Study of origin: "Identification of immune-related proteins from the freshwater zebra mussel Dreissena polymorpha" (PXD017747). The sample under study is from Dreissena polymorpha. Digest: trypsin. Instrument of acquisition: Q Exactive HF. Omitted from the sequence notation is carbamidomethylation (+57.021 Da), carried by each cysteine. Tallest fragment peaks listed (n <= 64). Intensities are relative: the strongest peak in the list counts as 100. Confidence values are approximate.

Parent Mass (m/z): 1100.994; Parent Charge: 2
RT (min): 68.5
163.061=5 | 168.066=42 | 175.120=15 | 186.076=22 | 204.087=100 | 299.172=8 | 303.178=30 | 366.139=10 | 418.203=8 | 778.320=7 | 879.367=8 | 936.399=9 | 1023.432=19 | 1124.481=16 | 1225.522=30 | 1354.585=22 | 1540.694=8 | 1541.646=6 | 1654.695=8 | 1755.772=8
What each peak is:
y1 175.120
y3 303.178
y4 418.203
y8 778.320
y9 879.367
y10 936.399
y11 1023.432
y12 1124.481
y14 1354.585
y16 1654.695
y17 1755.772
b3 299.172
Sequence: ALNFTNWE[+14.0157]STSGTGTSDDGAR [speculative, 35%]